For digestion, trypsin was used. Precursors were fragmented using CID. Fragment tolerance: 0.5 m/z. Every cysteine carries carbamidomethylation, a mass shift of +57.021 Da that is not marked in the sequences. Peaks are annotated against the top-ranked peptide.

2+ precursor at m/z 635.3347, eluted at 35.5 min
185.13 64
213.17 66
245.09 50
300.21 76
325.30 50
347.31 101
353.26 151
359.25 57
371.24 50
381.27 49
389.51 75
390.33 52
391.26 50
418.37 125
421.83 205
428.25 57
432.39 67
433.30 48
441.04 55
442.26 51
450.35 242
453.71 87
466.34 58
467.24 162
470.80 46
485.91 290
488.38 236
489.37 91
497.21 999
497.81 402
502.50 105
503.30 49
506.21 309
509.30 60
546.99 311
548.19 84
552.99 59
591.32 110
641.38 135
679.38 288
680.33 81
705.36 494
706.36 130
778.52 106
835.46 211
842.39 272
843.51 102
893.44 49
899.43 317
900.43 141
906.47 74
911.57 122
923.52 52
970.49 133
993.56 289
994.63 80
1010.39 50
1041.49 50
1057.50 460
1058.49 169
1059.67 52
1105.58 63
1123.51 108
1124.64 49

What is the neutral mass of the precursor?
1268.655 Da, calculated as (m/z − 1.00728) × 2.

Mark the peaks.
347.31: y3
591.32: y5
705.36: y6
842.39: y7
421.83: y7(2+)
899.43: y8
450.35: y8(2+)
970.49: y9
485.91: y9(2+)
1057.50: y10
213.17: b2
300.21: b3
371.24: b4
428.25: b5
679.38: b7
923.52: b9
1010.39: b10
506.21: b10(2+)
1123.51: b11
353.26: b4-18
906.47: b9-17
1105.58: b11-18
185.13: a2
680.33: b7 13C
706.36: y6 13C
843.51: y7 13C
900.43: y8 13C
1058.49: y10 13C
1124.64: b11 13C

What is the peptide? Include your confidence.
LVSAGHNPM[Oxidation]SIK - 0.99

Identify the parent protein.
Chaperonin GroEL (groEL, Q6MRI1, Bdellovibrio bacteriovorus), residues 105 to 116.

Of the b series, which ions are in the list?
b2, b3, b4, b5, b7, b9, b10 and b11.

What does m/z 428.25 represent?
The ion at m/z 428.25 is b5, corresponding to the first 5 residues (LVSAG), charge 1+.